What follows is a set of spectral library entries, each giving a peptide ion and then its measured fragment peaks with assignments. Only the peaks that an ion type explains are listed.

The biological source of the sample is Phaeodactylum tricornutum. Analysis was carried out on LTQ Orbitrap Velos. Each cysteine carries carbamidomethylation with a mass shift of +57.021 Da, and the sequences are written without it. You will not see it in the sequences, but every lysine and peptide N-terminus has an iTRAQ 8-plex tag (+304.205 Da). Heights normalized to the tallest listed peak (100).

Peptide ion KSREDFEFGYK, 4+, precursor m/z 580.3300
136.0758 53 Imm-Y
305.2150 11 whole tag
307.6928 14 y(2)^2
408.9081 53 b(5)^3
451.3150 100 y(1)
500.9449 86 b(7)^3
549.9678 32 b(8)^3
568.9756 73 b(9)^3
575.8233 21 prec-H2O^4
576.0729 21 prec-NH3^4
612.8594 17 b(5)^2
614.3785 25 y(2)
671.3997 46 y(3)
742.4022 8 b(7)-NH3^2
750.9148 72 b(7)^2
818.4700 13 y(4)
824.4475 19 b(8)^2
852.9597 70 b(9)^2
1094.5845 11 y(6)
Match confidence: 0.95

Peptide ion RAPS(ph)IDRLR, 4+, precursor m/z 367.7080
175.1185 3 y(1)
222.6554 4 y(3)^2
231.1588 3 b(1)^2
266.6768 1 b(2)^2
288.2018 1 y(2)
343.2123 100 prec-H3PO4^4
343.4627 67 prec-H3PO4^4 iso1
349.7155 2 b(4)-H3PO4^2
385.2187 1 int IDR
419.7473 2 y(7)-H3PO4^2
455.2652 2 y(8)-H3PO4^2
463.7690 4 b(6)-H3PO4^2
542.3052 1 y(4)-NH3
Match confidence: 0.99

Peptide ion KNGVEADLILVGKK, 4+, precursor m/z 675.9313
305.2145 15 whole tag
369.2589 15 b(1)^2
426.2791 15 b(2)^2
451.3168 36 y(1)
454.7911 9 b(3)^2
470.8216 18 y(3)^2
490.3275 14 int GK
504.3254 22 b(4)^2
520.3553 18 y(4)^2
568.8457 28 b(5)^2
576.8978 21 y(5)^2
604.3668 14 b(6)^2
661.8784 100 b(7)^2
671.4273 11 prec-H2O^4
671.6752 45 prec-NH3^4
671.9263 29 prec-NH3^4 iso1
689.9839 12 y(7)^2
718.4210 85 b(8)^2
747.4957 8 y(8)^2
765.9545 7 b(9)-H2O^2
774.9626 65 b(9)^2
783.0117 10 y(9)^2
783.5170 11 y(9)^2 iso1
831.5058 34 b(10)^2
847.5363 27 y(10)^2
925.5803 7 y(12)^2
940.6326 20 y(3)
982.6033 10 y(13)^2
1039.7076 8 y(4)
1152.7926 8 y(5)
Match confidence: 0.99

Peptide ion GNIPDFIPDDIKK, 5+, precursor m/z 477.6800
185.0926 8 int PD-CO
213.0872 66 int PD
263.1032 5 int DF
305.2147 10 whole tag
328.1140 45 int PDD
360.1555 71 int PDF
362.2343 9 b(1)
441.9398 11 y(6)^3
442.3096 68 y(2)^2
448.2778 12 a(2)
451.3153 45 y(1)
473.2387 19 int IPDF
498.8496 13 y(3)^2
556.3662 15 y(4)^2
561.3659 12 a(3)
589.3588 48 b(3)
613.8786 10 y(5)^2
662.4059 100 y(6)^2
718.9498 5 y(7)^2
784.4191 4 b(5)-NH3
792.4866 5 y(8)^2
801.4384 28 b(5)
873.4963 7 int PDDIK
948.5090 23 b(6)
1061.5906 11 b(7)
Match confidence: 0.99

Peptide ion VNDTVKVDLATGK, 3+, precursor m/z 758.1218
305.2074 63 y(3)^2
404.2779 100 b(1)
451.3114 48 y(1)
508.3365 68 y(2)
609.3843 51 y(3)
633.3372 63 b(3)
680.4208 30 y(4)
682.9097 18 b(7)^2
720.4529 29 y(8)^2
740.4236 91 b(8)^2
793.5016 47 y(5)
796.9616 27 b(9)^2
820.5157 28 y(10)^2
908.5350 38 y(6)
935.0449 24 y(12)^2
1007.6117 24 y(7)
Match confidence: 0.99

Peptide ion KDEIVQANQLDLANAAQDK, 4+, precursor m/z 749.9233
101.0708 6 Imm-Q
158.0924 4 int AN-CO
186.0874 11 int AN
201.1233 3 int LD-CO
229.1182 3 int LD
257.1247 6 int ANA
305.2137 4 whole tag
314.1468 7 int QAN
347.7056 4 y(3)^2
426.7694 8 b(2)^2
451.3181 25 y(1)
471.2249 4 int NQLD
491.2929 12 b(3)^2
547.8358 23 b(4)^2
566.3422 35 y(2)
597.3693 41 b(5)^2
661.3989 45 b(6)^2
676.3963 4 y(3)-H2O
677.3733 15 y(3)-NH3
694.4025 38 y(3)
696.9163 40 b(7)^2
753.9396 42 b(8)^2
765.4393 43 y(4)
809.4556 9 b(9)-NH3^2
817.9686 46 b(9)^2
836.4772 17 y(5)
852.5405 3 b(2)
874.5103 14 b(10)^2
923.5082 12 b(11)-NH3^2
932.0231 100 b(11)^2
950.5190 25 y(6)
988.5667 5 b(12)^2
1021.5560 11 y(7)
1024.0830 8 b(13)^2
1193.7308 9 b(5)
Match confidence: 0.99